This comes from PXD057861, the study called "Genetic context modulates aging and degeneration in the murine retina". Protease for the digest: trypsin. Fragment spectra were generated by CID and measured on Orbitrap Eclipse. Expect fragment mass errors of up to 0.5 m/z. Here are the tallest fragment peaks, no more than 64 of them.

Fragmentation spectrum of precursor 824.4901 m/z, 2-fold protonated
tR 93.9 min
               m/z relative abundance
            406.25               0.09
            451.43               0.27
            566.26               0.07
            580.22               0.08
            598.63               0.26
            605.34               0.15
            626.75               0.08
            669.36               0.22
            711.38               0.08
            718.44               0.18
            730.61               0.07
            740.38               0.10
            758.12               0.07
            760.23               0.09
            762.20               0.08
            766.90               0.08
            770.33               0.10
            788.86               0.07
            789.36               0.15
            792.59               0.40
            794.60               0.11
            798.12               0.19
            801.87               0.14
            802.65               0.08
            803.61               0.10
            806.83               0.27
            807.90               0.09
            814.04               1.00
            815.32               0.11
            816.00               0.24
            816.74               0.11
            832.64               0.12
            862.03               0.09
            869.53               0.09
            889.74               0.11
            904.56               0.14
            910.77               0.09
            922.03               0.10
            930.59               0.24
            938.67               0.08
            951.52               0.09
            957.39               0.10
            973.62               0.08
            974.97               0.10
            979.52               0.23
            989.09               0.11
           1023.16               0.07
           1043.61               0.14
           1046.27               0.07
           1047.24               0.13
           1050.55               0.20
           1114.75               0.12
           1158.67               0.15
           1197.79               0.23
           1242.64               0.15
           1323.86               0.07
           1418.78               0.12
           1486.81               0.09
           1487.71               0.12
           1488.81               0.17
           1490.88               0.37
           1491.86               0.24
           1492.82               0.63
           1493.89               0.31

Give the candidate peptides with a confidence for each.
[TMTpro]-TQALNFAFK[TMTpro]
Assignment confidence: 99%

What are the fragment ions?
- 406.25: b1
- 451.43: y1
- 580.22: y2-H2O
- 605.34: b3
- 669.36: y3
- 718.44: b4
- 832.64: b5
- 930.59: y5
- 979.52: b6
- 1043.61: y6
- 1050.55: b7
- 1114.75: y7
- 1197.79: b8
- 1242.64: y8

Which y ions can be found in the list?
y1, y3, y5, y6, y7 and y8.

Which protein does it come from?
ADP/ATP translocase 1 (Slc25a4, P48962), residues 84 to 92 (not unique: other genes encoding it, 2).

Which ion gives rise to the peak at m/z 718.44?
Identity of m/z 718.44: b4 - the first 4 residues (TQAL), charge 1+.